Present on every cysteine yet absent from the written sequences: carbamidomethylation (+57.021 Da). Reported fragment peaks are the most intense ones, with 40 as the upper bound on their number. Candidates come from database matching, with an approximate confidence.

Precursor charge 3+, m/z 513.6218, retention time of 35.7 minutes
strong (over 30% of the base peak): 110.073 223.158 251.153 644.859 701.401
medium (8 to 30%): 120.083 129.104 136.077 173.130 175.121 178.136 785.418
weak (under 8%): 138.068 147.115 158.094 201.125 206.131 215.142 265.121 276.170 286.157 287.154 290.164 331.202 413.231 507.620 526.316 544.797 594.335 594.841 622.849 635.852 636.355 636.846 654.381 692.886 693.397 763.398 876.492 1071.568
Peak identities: {"175.12": "y(1) +R", "276.17": "y(2) +T", "413.23": "y(3) +H", "526.32": "y(4) +L", "654.38": "y(5) +Q", "785.42": "y(6) +M", "544.80": "y(8)++ +FR", "594.34": "y(9)++ +V", "644.86": "y(10)++ +T", "701.40": "y(11)++ +I", "251.15": "b(2) +HI", "158.09": "y(1)-NH3", "1071.57": "y(8)-NH3", "635.85": "y(10)-H2O++", "692.89": "y(11)-NH3++", "223.16": "a(2)", "507.62": "precursor-H2O+++", "173.13": "internal-TV-CO", "201.13": "internal-TV", "215.14": "internal-IT", "110.07": "imm(H)", "120.08": "imm(F)", "594.84": "y(9)++ isotope"}
Peptide call: HITVFRMQLHTR
Conf.: confident, 99%
Alternative assignments: none
Modified residues: none; Elemental formula: C68H111N23O16S; Mass error: +8.8 ppm; Share of listed intensity explained: 83%; From protein: Lysophosphatidic acid receptor 1 (LPAR1, Q92633); Location: 147-158; Species: Homo sapiens; Precursor neutral mass: 1537.844 Da; Order taken from the database: F5-R6

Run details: Source species: Homo sapiens. Proteins were subjected to digestion with trypsin. Fragmentation type: HCD.